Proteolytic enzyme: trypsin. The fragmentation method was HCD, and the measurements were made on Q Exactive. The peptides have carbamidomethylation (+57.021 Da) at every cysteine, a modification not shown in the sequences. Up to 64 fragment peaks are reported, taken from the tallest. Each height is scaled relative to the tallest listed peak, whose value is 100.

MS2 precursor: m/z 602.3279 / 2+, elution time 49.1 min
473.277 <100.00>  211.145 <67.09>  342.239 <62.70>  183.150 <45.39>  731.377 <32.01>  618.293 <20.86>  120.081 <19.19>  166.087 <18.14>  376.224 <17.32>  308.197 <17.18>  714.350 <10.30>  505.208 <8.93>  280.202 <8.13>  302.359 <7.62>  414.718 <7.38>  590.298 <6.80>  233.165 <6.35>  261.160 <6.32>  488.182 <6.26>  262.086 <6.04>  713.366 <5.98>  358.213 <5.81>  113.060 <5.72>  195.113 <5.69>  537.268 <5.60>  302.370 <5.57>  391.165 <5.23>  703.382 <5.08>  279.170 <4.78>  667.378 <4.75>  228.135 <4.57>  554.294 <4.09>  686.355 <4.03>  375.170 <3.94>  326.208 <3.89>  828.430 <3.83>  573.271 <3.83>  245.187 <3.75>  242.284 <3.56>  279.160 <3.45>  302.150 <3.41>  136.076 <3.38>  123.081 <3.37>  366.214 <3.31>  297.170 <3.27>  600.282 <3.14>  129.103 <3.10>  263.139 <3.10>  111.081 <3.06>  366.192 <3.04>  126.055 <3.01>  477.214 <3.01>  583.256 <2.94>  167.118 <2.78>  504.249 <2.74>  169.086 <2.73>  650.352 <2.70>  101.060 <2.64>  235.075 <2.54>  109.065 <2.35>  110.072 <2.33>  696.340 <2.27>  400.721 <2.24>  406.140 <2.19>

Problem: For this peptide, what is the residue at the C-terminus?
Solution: Phenylalanine, symbol F.

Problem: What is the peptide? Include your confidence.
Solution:
* INM[Oxidation]SGVIPPIF	firm

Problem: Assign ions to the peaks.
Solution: y1 +F at 166.087; y2 +I at 279.170; y3 +P at 376.224; y4 +P at 473.277; b2 +IN at 228.135; b3 +M[Oxidation] at 375.170; b6 +SGV at 618.293; b7 +I at 731.377; b8 +P at 828.430; y2-H2O at 261.160; y3-H2O at 358.213; b6-CH4SO at 554.294; b6-H2O at 600.282; b7-CH4SO at 667.378; b7-H2O at 713.366; b7-NH3 at 714.350; a6 at 590.298; a7 at 703.382; internal IPP at 308.197; internal M[Oxidation]SGV at 391.165; internal NM[Oxidation]SG at 406.140; imm F at 120.081

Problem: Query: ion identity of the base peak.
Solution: Ion: y4. m/z: 473.277. Corresponds to the last 4 residues (PPIF), charge 1+.

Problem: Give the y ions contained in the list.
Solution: y1, y2, y3 and y4.

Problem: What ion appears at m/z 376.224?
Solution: m/z 376.224 is identified as y3, representing the last 3 residues (PIF), charge 1+.

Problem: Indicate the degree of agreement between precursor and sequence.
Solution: Since the calculated m/z is 602.3257, the error works out to +3.6 ppm.